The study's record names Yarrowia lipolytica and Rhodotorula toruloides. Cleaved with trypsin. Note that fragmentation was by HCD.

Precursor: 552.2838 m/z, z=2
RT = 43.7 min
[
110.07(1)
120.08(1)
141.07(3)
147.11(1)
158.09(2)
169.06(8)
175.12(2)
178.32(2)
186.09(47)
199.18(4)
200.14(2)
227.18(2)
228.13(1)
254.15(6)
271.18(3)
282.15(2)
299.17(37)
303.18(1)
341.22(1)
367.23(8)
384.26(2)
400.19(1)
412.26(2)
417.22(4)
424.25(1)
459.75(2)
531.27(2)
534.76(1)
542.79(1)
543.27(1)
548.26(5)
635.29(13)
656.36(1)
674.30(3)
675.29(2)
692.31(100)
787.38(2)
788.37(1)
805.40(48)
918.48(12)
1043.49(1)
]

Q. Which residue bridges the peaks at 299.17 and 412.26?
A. The separation is 113.09, consistent with leucine or isoleucine (L/I) at residue mass 113.08.

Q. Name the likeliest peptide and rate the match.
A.
  ANLLGSMNGAR (99%)

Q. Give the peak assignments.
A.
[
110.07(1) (?)
120.08(1) (?)
141.07(3) (?)
147.11(1) (?)
158.09(2) (a2)
169.06(8) (b2-NH3)
175.12(2) (y1)
178.32(2) (?)
186.09(47) (b2)
199.18(4) (int LL-CO)
200.14(2) (int NL-CO)
227.18(2) (int LL)
228.13(1) (int NL)
254.15(6) (?)
271.18(3) (a3)
282.15(2) (b3-NH3)
299.17(37) (b3)
303.18(1) (y3)
341.22(1) (int NLL)
367.23(8) (?)
384.26(2) (a4)
400.19(1) (y4-NH3)
412.26(2) (b4)
417.22(4) (y4)
424.25(1) (?)
459.75(2) (?)
531.27(2) (?)
534.76(1) (?)
542.79(1) (?)
543.27(1) (p-H2O(2+))
548.26(5) (y5)
635.29(13) (y6)
656.36(1) (?)
674.30(3) (y7-H2O)
675.29(2) (y7-NH3)
692.31(100) (y7)
787.38(2) (?)
788.37(1) (y8-NH3)
805.40(48) (y8)
918.48(12) (y9)
1043.49(1) (?)
]

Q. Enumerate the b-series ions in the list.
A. b2, b3 and b4.